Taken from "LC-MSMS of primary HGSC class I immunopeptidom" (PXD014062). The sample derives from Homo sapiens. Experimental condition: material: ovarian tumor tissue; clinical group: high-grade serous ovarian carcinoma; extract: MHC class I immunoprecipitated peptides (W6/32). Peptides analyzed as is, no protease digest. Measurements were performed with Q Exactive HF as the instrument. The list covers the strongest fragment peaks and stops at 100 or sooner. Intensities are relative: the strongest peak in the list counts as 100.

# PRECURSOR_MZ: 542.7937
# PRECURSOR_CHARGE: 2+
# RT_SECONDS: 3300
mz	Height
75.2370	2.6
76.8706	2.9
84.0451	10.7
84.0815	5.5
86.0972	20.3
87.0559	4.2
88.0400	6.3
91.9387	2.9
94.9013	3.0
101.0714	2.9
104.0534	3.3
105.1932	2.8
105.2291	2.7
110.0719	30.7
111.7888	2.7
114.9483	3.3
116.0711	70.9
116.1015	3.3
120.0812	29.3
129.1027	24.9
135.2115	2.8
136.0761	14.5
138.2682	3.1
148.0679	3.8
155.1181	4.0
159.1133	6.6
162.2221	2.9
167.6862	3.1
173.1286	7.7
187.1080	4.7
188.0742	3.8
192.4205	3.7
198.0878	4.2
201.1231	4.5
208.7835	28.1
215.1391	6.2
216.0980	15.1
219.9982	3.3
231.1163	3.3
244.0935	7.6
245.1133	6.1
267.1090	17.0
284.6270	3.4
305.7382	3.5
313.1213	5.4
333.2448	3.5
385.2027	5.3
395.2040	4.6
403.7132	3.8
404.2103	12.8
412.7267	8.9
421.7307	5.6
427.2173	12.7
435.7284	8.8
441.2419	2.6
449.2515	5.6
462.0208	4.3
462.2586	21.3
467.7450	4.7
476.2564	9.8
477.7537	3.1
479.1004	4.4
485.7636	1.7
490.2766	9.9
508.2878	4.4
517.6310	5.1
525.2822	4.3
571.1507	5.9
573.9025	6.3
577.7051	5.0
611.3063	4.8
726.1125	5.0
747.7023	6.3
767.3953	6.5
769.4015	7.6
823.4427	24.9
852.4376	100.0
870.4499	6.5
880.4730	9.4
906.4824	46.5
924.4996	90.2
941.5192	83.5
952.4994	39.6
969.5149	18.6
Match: HEKIFNTVP
Match confidence: near certain, 99%
Modified residues: none | Theoretical neutral mass: 1083.5713 Da | Precursor error: +1.4 ppm | Share of listed intensity explained: 50% | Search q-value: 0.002 | Source protein: Rho GTPase-activating protein 26 (ARHGAP26, Q9UNA1) | Residues: 564-572 | Taxon: Homo sapiens
Peak labels: {"84.0451": "immonium E-H2O", "84.0815": "immonium K-NH3", "86.0972": "immonium L/I", "87.0559": "immonium N", "110.0719": "immonium H", "116.0711": "y1", "120.0812": "immonium F", "215.1391": "y2", "267.1090": "b2", "385.2027": "b6++", "395.2040": "b3", "427.2173": "b7-NH3++", "435.7284": "b7++", "476.2564": "b8-H2O++", "490.2766": "b4-H2O", "508.2878": "b4", "769.4015": "b6", "852.4376": "b7-H2O", "870.4499": "b7", "941.5192": "a8", "952.4994": "b8-NH3", "969.5149": "b8"}